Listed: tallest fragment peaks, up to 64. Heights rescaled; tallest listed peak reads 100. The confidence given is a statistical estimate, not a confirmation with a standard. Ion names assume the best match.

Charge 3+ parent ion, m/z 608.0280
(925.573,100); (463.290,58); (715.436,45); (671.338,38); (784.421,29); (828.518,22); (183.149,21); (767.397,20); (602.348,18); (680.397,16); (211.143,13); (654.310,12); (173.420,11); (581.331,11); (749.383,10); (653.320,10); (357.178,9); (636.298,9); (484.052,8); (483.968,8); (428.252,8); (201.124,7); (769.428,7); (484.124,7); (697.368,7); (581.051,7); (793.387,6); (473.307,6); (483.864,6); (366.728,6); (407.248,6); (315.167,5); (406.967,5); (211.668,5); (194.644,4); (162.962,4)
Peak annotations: 473.307 y4; 602.348 y5 +E; 715.436 y6 +L; 828.518 y7 +L; 925.573 y8 +P; 463.290 y8^2; 201.124 b2 +IS; 315.167 b3 +N; 428.252 b4 +I; 671.338 b6 +QD; 784.421 b7 +L; 653.320 b6-H2O; 654.310 b6-NH3; 767.397 b7-NH3; 183.149 internal-LP-CO; 211.143 internal-LP; 357.178 internal-IQD; 581.331 internal-PLLEQ; 680.397 internal-PLLEQV
Match: ISNIQDLLPLLEQVVK
Conf.: 0.99
Other candidates: none close
PTMs: none
Formula: C83H144N20O25
Calculated mass: 1821.0612 Da
Cleavages seen: 10 of 15
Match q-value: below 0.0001
Source protein: Chaperonin GroEL (groL, A0A3E2VRF1)
Taxon: Enterocloster citroniae
Observed mass: 1821.062 Da
Order not shown by the fragments: I1-S2, Q5-D6, Q13-K16

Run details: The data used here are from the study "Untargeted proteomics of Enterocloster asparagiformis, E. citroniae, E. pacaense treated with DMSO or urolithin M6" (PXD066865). Sample conditions: material: cell lysate; treatment: vehicle (DMSO); time: 4 h. Protease used: trypsin. Which instrument? Orbitrap Fusion.